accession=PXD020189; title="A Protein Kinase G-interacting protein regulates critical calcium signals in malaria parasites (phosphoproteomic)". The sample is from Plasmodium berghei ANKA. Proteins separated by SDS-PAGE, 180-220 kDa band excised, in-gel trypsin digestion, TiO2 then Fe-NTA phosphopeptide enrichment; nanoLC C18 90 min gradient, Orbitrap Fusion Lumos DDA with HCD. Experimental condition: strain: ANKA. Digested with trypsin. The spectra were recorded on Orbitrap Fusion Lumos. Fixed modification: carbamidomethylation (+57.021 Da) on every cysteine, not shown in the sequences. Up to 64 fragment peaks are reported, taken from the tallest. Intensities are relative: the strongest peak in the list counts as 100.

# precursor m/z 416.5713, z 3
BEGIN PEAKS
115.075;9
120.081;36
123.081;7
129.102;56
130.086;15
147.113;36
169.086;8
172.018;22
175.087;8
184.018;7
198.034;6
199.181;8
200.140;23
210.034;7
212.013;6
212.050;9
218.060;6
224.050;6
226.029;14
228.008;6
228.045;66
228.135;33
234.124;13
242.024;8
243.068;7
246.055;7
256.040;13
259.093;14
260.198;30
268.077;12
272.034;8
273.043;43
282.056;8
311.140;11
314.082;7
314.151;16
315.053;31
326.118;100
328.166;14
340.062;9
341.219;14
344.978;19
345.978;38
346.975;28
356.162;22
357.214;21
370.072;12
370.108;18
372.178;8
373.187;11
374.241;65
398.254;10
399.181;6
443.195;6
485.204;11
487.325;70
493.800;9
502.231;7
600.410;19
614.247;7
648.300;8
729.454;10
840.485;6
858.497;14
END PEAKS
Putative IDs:
1. NFKEELINLK - very high
Mods: none | Elemental formula: C57H94N14O17 | Monoisotopic mass: 1246.6921 Da | Share of listed intensity explained: 38% | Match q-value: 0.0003 | Observed mass: 1246.692 Da
What each peak is: 487.325 y4, 374.241 y3, 129.102 y1-H2O, 120.081 imm(F), 147.113 y1, 260.198 y2, 357.214 y3-NH3, 600.410 y5, 130.086 y1-NH3, 858.497 y7, 341.219 int. LIN, 234.124 a2, 373.187 b3-NH3, 729.454 y6, 493.800 y8^2+, 372.178 int. EEL, 648.300 b5, 502.231 b4-NH3, 840.485 y7-H2O